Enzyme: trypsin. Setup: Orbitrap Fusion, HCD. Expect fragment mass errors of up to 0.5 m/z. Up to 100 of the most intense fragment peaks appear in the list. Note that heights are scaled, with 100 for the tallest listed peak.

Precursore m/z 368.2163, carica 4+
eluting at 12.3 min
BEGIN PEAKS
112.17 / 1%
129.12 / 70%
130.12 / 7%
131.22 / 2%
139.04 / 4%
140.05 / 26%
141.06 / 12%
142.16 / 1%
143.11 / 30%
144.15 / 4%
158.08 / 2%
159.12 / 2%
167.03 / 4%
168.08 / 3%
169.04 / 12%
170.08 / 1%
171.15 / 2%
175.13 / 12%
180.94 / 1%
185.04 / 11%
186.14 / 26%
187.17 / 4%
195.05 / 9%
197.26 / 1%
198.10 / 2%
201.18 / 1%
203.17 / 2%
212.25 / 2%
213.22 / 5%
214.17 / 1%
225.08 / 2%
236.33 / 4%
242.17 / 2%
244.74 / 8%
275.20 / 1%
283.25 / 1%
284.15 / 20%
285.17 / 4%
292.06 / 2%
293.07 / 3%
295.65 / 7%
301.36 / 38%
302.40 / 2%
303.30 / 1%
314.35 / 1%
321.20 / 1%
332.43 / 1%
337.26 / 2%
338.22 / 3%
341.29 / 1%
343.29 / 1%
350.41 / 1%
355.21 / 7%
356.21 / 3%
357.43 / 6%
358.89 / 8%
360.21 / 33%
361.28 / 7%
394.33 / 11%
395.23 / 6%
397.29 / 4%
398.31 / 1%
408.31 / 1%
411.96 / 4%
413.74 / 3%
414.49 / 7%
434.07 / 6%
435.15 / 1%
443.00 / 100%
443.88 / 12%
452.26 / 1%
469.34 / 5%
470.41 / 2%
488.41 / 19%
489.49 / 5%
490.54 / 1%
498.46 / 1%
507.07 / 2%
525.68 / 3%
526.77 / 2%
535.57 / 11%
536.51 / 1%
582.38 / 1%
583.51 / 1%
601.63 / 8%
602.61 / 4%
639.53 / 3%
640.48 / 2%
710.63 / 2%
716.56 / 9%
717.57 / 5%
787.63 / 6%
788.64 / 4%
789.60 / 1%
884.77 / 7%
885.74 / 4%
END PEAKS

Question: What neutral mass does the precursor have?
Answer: That works out to 1468.836 Da: (m/z − 1.00728) × 4.

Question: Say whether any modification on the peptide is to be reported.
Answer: No, nothing to report.

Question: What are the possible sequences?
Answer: ETGIGKPADLKGKR (almost certain, 99%)

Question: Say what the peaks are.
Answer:
m/z 175.13: y1
m/z 360.21: y3
m/z 488.41: y4
m/z 601.63: y5
m/z 301.36: y5++
m/z 716.56: y6
m/z 358.89: y6++
m/z 787.63: y7
m/z 394.33: y7++
m/z 884.77: y8
m/z 443.00: y8++
m/z 507.07: y9++
m/z 535.57: y10++
m/z 213.22: b2-H2O
m/z 361.28: y3 13C
m/z 489.49: y4 13C
m/z 602.61: y5 13C
m/z 717.57: y6 13C
m/z 885.74: y8 13C

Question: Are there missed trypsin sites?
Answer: Cleavage did not occur after K11 and K13; the total is 2.

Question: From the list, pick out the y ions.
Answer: y1, y3, y4, y5, y6, y7, y8, y9 and y10.

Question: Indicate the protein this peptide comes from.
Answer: Putative aliphatic sulfonates-binding protein (KEC54_01430, A0AAX3WFX3), residues 122 to 135.

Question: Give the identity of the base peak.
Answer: m/z 443.00 is y8++: the last 8 residues (PADLKGKR), charge 2+.